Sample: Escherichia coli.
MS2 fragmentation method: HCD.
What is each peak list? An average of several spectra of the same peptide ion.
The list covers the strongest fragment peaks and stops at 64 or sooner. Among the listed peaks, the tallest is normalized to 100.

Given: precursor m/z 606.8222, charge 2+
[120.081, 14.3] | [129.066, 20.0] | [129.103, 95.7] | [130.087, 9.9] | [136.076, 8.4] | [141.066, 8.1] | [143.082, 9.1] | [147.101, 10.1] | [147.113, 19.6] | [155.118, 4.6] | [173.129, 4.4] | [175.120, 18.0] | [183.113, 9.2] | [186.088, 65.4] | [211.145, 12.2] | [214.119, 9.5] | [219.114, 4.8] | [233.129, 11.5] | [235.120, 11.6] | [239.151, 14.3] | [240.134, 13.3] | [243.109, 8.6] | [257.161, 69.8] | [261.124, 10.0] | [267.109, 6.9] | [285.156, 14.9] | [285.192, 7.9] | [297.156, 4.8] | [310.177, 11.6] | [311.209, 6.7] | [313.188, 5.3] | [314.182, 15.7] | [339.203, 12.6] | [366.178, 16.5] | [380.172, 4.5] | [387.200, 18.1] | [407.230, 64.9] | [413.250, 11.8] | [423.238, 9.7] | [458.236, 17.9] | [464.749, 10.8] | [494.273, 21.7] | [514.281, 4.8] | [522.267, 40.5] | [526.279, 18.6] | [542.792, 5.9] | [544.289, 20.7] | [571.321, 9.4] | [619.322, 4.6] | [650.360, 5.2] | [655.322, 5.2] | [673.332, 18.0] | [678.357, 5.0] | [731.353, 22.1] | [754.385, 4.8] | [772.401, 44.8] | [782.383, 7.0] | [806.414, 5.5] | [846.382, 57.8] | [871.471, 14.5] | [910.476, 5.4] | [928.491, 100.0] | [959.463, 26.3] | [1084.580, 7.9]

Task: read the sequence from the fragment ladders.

Precursor: m/z 606.8222; charge: 2+; neutral mass: 1211.630 Da.

y series, read from the C-terminus, beginning at water plus a proton (19.018):
y1 147.113: +128.095 = K
y2 310.177: +163.064 = Y
y3 407.230: +97.053 = P
y4 544.289: +137.059 = H
y5 673.332: +129.043 = E
y6 772.401: +99.069 = V
y7 871.471: +99.070 = V
y8 928.491: +57.020 = G
y? 1084.580: +156.089 = maybe R, or G + V; order not shown
From the last y ion up to MH+: 128.06 = maybe Q, or A + G; order not shown

The b ladder begins at 1.007 (a proton) and is read from the N-terminus:
b? 129.066: +128.059 = maybe Q, or A + G; order not shown
b? 186.088: +57.022 = G
b? 285.156: +99.068 = V
b? 806.414: +521.258 = residues left unassigned
From: last b ion; to: whole peptide (MH+ - H2O); difference: 388.21 = residues left unassigned

Reading, N- to C-terminus: [128.059 Da]GVGVVEHPYK (unresolved stretches are given as masses).

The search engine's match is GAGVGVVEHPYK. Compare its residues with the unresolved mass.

- GA: calculated 128.059, observed 128.059
Calculated mass 1211.630 Da; observed 1211.630 Da.

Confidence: near certain
Fragment annotation: 129.066: b2, 129.103: y1-H2O, 130.087: y1-NH3, 136.076: imm Y, 147.113: y1, 186.088: b3, 214.119: int(GVG), 233.129: int(PY-CO), 235.120: int(HP), 257.161: a4, 261.124: int(PY), 267.109: int(EH), 285.156: b4, 310.177: y2, 313.188: int(GVGV), 366.178: int(VEH), 407.230: y3, 423.238: b6-H2O, 464.749: y8++, 514.281: y9++, 526.279: y4-H2O, 542.792: y10++, 544.289: y4, 655.322: y5-H2O, 673.332: y5, 754.385: y6-H2O, 772.401: y6, 806.414: b9, 871.471: y7, 910.476: y8-H2O, 928.491: y8, 1084.580: y10